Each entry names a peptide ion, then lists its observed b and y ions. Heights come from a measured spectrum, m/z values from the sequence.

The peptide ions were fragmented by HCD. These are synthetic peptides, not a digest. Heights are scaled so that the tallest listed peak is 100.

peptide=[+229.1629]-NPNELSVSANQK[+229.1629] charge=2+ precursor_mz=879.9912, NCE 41
344.213	100	b1
376.276	33	y1
441.266	9	b2
504.334	17	y2
555.309	16	b3
618.377	20	y3
684.351	37	b4
689.414	16	y4
776.446	34	y5
797.435	17	b5
875.515	10	y6
884.468	20	b6
962.547	16	y7
983.536	5	b7
1070.568	5	b8
1075.631	6	y8
1141.605	1	b9
1204.673	2	y9
1255.648	3	b10
1318.716	1	y10
1415.769	6	y11

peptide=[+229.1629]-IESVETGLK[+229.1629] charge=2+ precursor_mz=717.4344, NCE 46
343.254	76	b1
376.276	71	y1
472.297	100	b2
489.360	19	y2
546.381	26	y3
559.329	92	b3
647.429	22	y4
658.397	29	b4
776.472	12	y5
787.440	34	b5
875.540	4	y6
888.488	10	b6
945.509	10	b7
962.572	4	y7
1091.615	3	y8

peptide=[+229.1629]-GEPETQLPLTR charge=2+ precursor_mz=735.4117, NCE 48
175.119	68	y1
276.167	10	y2
287.192	49	b1
389.251	9	y3
416.234	100	b2
486.303	41	y4
513.287	9	b3
599.388	10	y5
642.330	47	b4
727.446	3	y6
743.377	25	b5
828.494	14	y7
871.436	34	b6
984.520	7	b7
1054.589	17	y9

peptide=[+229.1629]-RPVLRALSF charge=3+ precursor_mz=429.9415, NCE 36
166.086	100	y1
193.639	40	b1^2
242.166	4	b2^2
253.118	37	y2
291.700	7	b3^2
348.242	11	b4^2
386.271	11	b1
426.292	9	b5^2
461.811	9	b6^2
518.353	7	b7^2
582.393	4	b3
593.341	7	y5
695.477	9	b4
706.425	25	y6
805.493	11	y7
902.546	46	y8
922.615	2	b6

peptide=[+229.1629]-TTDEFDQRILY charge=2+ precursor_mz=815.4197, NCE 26
295.165	2	y2
331.218	5	b1
432.266	2	b2
547.292	21	b3
564.350	1	y4
611.799	15	b8^2
668.341	9	b9^2
676.335	8	b4
692.409	93	y5
724.883	26	b10^2
823.404	6	b5
938.430	100	b6
954.504	5	y7
1066.489	2	b7
1083.547	22	y8
1198.574	3	y9
1299.622	6	y10

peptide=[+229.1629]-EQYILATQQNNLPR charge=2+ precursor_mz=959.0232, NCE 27
272.172	67	y2
359.213	100	b1
487.271	100	b2
650.335	100	b3
763.419	100	b4
876.503	67	b5
947.540	33	b6
970.506	33	y8
1041.544	33	y9
1154.628	33	y10